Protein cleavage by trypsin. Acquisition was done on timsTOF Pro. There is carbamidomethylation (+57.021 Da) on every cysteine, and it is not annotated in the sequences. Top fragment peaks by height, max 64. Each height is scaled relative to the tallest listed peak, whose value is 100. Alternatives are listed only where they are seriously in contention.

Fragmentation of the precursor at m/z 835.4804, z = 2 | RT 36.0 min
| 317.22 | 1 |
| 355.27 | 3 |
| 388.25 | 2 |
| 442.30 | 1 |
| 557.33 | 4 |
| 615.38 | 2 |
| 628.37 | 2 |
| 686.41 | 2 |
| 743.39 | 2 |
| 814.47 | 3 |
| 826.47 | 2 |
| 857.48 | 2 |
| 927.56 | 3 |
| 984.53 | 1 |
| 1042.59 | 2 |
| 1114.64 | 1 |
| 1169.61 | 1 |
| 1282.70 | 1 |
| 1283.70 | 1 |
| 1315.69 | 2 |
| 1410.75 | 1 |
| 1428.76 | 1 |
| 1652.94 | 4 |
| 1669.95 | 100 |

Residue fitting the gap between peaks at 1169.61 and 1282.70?
The gap equals 113.09 and corresponds to leucine or isoleucine (L/I), which has a residue mass of 113.08.

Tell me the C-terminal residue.
Lysine [K].

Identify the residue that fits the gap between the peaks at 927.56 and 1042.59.
It works out to 115.03, which fits aspartate (D) (residue mass 115.03).

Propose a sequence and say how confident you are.
KLLSDADIQANIAGIK
Certainty: firm, 99%
Alternative assignments: none close

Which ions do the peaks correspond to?
317.22 -> y3 | 355.27 -> b3 | 388.25 -> y4 | 442.30 -> b4 | 557.33 -> b5 | 615.38 -> y6 | 628.37 -> b6 | 686.41 -> y7 | 743.39 -> b7 | 814.47 -> y8 | 826.47 -> prec-H2O^2 | 927.56 -> y9 | 984.53 -> b9 | 1042.59 -> y10 | 1169.61 -> b11 | 1282.70 -> b12 | 1283.70 -> b12 isotope | 1315.69 -> y13 | 1410.75 -> b14 | 1428.76 -> y14 | 1669.95 -> prec

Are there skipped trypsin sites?
Missed after K1; count 1.

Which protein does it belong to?
Tyrosine--tRNA ligase (tyrS, B8GWL9), residues 95 to 110.

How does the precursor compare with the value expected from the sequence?
Theory gives m/z 835.4778; the error is then +3.1 ppm.